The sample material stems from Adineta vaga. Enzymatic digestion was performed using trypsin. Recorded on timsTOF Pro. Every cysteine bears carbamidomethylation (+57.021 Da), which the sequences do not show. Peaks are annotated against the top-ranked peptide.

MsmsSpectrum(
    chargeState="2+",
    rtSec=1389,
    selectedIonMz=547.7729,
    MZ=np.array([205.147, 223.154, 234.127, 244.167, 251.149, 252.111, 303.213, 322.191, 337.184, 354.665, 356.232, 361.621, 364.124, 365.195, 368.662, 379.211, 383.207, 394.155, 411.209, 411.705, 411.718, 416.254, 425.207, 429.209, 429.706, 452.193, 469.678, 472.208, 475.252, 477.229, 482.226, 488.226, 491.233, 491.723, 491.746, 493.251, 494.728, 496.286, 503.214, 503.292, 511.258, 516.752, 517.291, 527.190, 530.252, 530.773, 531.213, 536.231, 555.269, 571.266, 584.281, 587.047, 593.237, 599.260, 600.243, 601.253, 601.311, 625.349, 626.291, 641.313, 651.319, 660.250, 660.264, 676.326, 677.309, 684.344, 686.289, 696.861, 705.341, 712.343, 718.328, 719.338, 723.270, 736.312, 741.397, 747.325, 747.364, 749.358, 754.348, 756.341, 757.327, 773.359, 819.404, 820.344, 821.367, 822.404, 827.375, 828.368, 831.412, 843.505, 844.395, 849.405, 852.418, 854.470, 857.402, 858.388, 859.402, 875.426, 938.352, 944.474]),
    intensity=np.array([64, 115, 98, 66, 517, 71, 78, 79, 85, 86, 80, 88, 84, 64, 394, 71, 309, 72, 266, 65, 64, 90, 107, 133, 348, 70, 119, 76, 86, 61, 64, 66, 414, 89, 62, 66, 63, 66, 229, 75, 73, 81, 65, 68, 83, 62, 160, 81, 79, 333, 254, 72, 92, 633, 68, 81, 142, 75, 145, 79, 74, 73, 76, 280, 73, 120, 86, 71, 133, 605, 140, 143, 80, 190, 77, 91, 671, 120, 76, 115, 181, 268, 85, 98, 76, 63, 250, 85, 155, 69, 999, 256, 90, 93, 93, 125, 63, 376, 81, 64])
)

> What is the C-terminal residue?
Asparagine (N)

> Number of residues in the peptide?
Its length is 9 residues.

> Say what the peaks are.
y3+ +HLN (383.207), y4+ +Q (511.258), y5+ +D (626.291), y6+ +F (773.359), y7+ +A (844.395), y8++ +H (491.233), b2+ +LH (251.149), b3+ +A (322.191), b5+ +FD (584.281), b6+ +Q (712.343), b7+ +H (849.405), b7++ (425.207), y3-H2O+ (365.195), y4-H2O+ (493.251), y6-NH3+ (756.341), y7-NH3+ (827.375), y8-H2O++ (482.226), b8-H2O+ (944.474), a2+ (223.154), a6+ (684.344), int. QHL (379.211)

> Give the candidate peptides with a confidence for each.
LHAFDQHLN (0.99)

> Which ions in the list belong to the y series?
y3, y4, y5, y6, y7 and y8.

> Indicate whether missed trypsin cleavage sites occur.
It has none.

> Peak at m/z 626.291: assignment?
m/z 626.291 corresponds to y5+, i.e. the last 5 residues (DQHLN), charge 1+.

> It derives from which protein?
U6 snRNA-associated Sm-like protein LSm3 (LSM3, A0A815VJ33, Adineta ricciae), residues 45 to 53 (not unique: other genes encoding it, 1).